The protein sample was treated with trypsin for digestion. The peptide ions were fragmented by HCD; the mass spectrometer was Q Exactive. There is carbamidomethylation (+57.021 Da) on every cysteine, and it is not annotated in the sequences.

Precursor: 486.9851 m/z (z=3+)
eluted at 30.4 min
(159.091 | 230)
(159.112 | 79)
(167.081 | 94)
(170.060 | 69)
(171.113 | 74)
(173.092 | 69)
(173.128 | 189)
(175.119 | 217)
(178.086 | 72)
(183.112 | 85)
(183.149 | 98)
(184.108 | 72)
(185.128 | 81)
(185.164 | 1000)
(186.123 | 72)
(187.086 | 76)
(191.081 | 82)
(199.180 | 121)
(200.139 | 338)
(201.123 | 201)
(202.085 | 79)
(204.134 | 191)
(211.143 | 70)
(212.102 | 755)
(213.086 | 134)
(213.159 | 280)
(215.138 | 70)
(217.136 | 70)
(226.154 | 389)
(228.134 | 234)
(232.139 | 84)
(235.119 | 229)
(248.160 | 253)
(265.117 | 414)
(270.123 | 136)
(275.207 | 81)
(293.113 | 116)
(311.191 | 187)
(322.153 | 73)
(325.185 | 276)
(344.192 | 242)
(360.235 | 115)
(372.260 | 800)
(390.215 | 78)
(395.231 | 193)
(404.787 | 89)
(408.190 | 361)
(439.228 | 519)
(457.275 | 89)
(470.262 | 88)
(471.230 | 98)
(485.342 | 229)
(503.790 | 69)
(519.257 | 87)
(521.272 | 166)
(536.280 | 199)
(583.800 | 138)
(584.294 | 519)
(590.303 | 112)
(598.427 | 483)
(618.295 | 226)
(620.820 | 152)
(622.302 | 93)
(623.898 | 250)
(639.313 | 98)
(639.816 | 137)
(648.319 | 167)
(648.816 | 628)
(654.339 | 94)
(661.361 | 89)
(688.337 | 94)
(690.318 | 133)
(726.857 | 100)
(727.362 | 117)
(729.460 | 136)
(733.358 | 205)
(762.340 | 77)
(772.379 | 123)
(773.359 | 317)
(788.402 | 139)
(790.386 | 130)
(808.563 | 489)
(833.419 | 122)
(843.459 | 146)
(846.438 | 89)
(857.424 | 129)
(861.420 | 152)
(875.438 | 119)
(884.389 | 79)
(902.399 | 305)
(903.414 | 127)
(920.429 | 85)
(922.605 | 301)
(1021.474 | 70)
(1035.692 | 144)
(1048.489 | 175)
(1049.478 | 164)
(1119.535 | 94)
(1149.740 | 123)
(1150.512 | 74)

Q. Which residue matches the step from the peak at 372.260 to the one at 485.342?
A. Gap of 113.082 observed, consistent with residue mass 113.084 for leucine or isoleucine (L/I).

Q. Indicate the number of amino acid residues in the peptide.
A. The peptide has 13 residues.

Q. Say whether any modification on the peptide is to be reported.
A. Negative.

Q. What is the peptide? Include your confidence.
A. VLPNINPILLPKK (99%)

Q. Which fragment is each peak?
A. 185.164 = a2 | 372.260 = y3 | 439.228 = int(PNIN) | 808.563 = y7 | 598.427 = y5 | 922.605 = y8 | 213.159 = b2 | 325.185 = int(LPN) | 623.898 = y11^2 | 485.342 = y4 | 536.280 = int(PNINP) | 1035.692 = y9 | 1149.740 = y10 | 404.787 = y7^2 | 275.207 = y2

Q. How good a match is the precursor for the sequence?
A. The m/z should be 486.9851 in theory, so the error is +0.1 ppm.

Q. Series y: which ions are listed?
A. y2, y3, y4, y5, y7, y8, y9, y10 and y11.

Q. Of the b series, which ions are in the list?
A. b2.

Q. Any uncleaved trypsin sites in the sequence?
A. 1 (after K12).